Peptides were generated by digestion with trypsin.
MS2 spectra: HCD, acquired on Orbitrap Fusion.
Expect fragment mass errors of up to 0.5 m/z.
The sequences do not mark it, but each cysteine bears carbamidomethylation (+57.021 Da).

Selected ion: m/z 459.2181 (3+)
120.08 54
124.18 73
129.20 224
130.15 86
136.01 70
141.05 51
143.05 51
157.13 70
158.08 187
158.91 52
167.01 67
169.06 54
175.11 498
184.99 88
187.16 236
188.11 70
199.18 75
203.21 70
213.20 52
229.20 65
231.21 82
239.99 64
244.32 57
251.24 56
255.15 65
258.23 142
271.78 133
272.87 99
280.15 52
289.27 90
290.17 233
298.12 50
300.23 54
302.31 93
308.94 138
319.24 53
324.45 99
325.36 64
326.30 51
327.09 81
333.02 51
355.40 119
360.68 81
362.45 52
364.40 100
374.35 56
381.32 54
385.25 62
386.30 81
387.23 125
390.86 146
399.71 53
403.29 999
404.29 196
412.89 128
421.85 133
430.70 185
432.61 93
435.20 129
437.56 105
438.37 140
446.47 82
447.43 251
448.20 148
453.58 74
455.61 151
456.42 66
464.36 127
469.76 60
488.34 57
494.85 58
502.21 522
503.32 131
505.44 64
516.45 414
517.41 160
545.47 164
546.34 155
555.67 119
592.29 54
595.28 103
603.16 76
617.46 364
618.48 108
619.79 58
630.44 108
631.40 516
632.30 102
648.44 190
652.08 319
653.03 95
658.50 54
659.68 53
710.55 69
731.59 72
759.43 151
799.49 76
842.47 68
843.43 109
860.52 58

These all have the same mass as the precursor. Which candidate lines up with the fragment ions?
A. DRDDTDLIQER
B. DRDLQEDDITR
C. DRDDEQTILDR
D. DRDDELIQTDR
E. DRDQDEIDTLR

C fits best. The number of matched b and y ions is 14 for A, 8 for B, 18 for C, 12 for D and 9 for E.

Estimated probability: 0.99
Matched peaks:
175.11: y1
290.17: y2
385.25: y3-18
386.30: y3-17
387.23: b3
403.29: y3
404.29: y3 isotope
430.70: b7^2
502.21: b4
503.32: b4 isotope
516.45: y4
517.41: y4 isotope
617.46: y5
618.48: y5 isotope
759.43: b6
860.52: b7